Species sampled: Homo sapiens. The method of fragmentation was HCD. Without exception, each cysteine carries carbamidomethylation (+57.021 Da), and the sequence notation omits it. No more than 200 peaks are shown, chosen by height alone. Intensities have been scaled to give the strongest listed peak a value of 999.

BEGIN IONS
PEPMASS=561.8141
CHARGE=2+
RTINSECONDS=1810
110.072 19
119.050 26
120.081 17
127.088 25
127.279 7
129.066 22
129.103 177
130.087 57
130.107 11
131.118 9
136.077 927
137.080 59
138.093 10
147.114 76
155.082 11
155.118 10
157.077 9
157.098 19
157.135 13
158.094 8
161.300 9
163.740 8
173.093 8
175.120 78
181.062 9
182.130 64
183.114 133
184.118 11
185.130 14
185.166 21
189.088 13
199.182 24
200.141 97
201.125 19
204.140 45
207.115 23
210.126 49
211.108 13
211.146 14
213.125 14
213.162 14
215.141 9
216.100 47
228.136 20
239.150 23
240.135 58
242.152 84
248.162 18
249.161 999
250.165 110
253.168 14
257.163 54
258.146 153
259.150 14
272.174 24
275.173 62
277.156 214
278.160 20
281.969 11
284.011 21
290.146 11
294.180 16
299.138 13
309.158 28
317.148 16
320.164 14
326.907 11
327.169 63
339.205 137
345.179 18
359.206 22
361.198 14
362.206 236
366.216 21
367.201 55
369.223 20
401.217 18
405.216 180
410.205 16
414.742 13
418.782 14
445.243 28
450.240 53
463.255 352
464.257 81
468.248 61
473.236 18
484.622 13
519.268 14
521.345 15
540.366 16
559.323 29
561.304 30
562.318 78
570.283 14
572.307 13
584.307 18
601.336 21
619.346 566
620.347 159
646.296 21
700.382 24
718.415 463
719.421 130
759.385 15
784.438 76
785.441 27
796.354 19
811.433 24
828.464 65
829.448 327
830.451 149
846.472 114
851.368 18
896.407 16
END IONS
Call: YLQVGVTSQK 99%
Modifications: none
Molecular formula: C50H83N13O16
Calculated mass: 1121.6081 Da
Precursor error: +5.0 ppm
Share of listed intensity explained: 77%
Protein match: BBSome complex member BBS7 (BBS7, Q8IWZ6)
Organism: Homo sapiens
Precursor neutral mass: 1121.614 Da
Stretches of unproven order: Y1-L2, G5-V6
Interpreted peaks: 147.114 is y1; 275.173 is y2; 362.206 is y3; 463.255 is y4; 619.346 is y6; 718.415 is y7; 846.472 is y8; 277.156 is b2; 405.216 is b3; 129.103 is y1-H2O; 130.087 is y1-NH3; 257.163 is y2-H2O; 258.146 is y2-NH3; 345.179 is y3-NH3; 445.243 is y4-H2O; 601.336 is y6-H2O; 828.464 is y8-H2O; 829.448 is y8-NH3; 249.161 is a2; 157.098 is int. VG; 183.114 is int. VT-H2O; 189.088 is int. TS; 200.141 is int. QV-CO; 201.125 is int. VT; 216.100 is int. SQ; 228.136 is int. QV; 242.152 is int. LQ; 299.138 is int. TSQ-H2O; 317.148 is int. TSQ; 136.077 is imm Y; 130.107 is y1-H2O iso1; 137.080 is imm Y iso1; 184.118 is int. VT-H2O iso1; 250.165 is a2 iso1; 259.150 is y2-NH3 iso1; 278.160 is b2 iso1; 464.257 is y4 iso1; 620.347 is y6 iso1; 719.421 is y7 iso1; 830.451 is y8-NH3 iso1